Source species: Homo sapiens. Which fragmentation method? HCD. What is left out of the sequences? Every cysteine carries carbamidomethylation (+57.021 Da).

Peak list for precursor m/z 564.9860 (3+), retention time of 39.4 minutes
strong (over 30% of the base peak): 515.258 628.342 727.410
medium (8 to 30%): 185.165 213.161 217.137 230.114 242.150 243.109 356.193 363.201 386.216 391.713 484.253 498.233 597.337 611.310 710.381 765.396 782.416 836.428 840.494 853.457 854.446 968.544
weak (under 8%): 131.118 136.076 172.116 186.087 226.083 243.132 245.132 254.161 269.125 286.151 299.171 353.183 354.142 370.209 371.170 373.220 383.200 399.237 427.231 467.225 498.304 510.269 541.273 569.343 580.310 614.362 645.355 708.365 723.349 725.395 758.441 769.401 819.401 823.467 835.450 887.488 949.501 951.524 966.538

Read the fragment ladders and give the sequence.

Given a precursor m/z of 564.9860 and a charge of 3+, the neutral mass equals 1691.936 Da.

y ions: C-terminus first, starting mass water plus a proton (19.018):
y2 230.114: +211.096 = a gap that may be N + P (this step gives no order)
y3 386.216: +156.102 = R
y4 515.258: +129.042 = E
y5 628.342: +113.084 = L/I
y6 727.410: +99.068 = V
y7 840.494: +113.084 = L/I
Last y ion to whole peptide (MH+): 852.45 = an unassigned stretch

b ladder from the N-terminus, baseline proton = 1.007:
b2 242.150: +241.143 = a gap that may be L/I + Q (this step gives no order)
b3 356.193: +114.043 = N
b4 484.253: +128.060 = Q
b5 597.337: +113.084 = L/I
b6 725.395: +128.058 = Q
b7 782.416: +57.021 = G
b8 853.457: +71.041 = A
b9 966.538: +113.081 = L/I

The steps fix [gap 241.143]NQLQGALVLER[gap 211.096], where a mass stands for residues that they leave open. L = Leu or Ile.

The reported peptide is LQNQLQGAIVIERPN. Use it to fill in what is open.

LQ weighs 241.143, for the gap of 241.143.
PN weighs 211.096, for the gap of 211.096.
Total: 1691.932 Da calculated, 1691.936 Da from the precursor.

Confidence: 99%
Ion assignments: 230.11 [y2] | 386.22 [y3] | 515.26 [y4] | 628.34 [y5] | 727.41 [y6] | 840.49 [y7] | 242.15 [b2] | 356.19 [b3] | 484.25 [b4] | 597.34 [b5] | 725.40 [b6] | 782.42 [b7] | 853.46 [b8] | 966.54 [b9] | 498.23 [y4-NH3] | 611.31 [y5-NH3] | 710.38 [y6-NH3] | 823.47 [y7-NH3] | 951.52 [y9-NH3] | 467.23 [b4-NH3] | 580.31 [b5-NH3] | 708.37 [b6-NH3] | 765.40 [b7-NH3] | 835.45 [b8-H2O] | 836.43 [b8-NH3] | 569.34 [a5] | 185.17 [int. IV-CO] | 186.09 [int. QG] | 213.16 [int. IV] | 243.11 [int. QN] | 243.13 [int. IE] | 254.16 [int. RP] | 286.15 [int. ER] | 299.17 [int. LQG] | 370.21 [int. QLQ] | 371.17 [int. QNQ] | 399.24 [int. IER] | 427.23 [int. QLQG] | 498.30 [int. VIER]